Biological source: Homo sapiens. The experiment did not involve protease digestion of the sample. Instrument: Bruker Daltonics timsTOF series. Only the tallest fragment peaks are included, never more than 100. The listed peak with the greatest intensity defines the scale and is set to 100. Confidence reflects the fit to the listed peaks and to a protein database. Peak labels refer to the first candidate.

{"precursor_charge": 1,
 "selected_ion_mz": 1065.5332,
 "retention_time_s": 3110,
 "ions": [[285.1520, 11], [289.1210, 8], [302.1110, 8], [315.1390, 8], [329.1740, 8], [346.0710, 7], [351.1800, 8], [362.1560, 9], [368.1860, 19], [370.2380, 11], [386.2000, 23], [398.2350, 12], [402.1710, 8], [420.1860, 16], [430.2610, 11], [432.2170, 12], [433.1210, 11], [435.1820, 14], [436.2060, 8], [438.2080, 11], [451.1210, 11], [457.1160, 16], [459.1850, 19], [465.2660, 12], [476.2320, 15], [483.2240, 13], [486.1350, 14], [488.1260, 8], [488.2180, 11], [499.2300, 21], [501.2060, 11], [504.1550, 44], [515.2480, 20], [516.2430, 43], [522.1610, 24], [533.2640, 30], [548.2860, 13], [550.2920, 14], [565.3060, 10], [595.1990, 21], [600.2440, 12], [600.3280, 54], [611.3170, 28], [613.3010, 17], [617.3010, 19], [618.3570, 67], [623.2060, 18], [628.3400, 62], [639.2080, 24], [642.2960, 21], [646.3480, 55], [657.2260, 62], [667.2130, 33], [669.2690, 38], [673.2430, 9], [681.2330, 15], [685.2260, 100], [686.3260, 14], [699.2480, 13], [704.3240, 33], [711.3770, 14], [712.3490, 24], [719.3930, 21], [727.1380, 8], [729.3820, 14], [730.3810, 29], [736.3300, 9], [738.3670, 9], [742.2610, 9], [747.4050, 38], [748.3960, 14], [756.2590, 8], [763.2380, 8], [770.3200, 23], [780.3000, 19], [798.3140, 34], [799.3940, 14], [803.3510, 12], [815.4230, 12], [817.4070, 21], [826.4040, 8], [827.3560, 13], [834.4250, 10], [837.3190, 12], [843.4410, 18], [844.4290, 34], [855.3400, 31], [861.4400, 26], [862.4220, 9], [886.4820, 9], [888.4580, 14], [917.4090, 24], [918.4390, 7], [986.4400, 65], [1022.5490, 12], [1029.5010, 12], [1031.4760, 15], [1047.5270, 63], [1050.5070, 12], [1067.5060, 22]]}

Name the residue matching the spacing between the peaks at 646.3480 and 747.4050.
The step is 101.0570; threonine (T) has residue mass 101.0477 and matches it.

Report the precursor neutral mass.
1064.526 Da, where the mass equals 1 times (m/z − 1.00728).

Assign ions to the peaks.
y(3) +TNW = 420.1860; y(6) +NGI = 704.3240; y(7) +I = 817.4070; y(8) +T = 918.4390; b(4) = 476.2320; b(5) +G = 533.2640; b(6) +I = 646.3480; b(7) +T = 747.4050; b(8) +N = 861.4400; y(3)-18 = 402.1710; y(6)-18 = 686.3260; y(7)-18 = 799.3940; b(5)-18 = 515.2480; b(5)-17 = 516.2430; b(6)-18 = 628.3400; b(7)-18 = 729.3820; b(7)-17 = 730.3810; b(8)-18 = 843.4410; b(8)-17 = 844.4290; a(6) = 618.3570; a(7) = 719.3930; precursor-18 = 1047.5270; ING internal = 285.1520; TIN internal = 329.1740; TING internal = 386.2000; INGI internal = 398.2350; b(7) isotope = 748.3960

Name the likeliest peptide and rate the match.
FTINGITNW
Certainty: 0.99
Alternatives: none

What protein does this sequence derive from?
Ribonuclease H1 (RNASEH1, O60930), residues 213 to 221.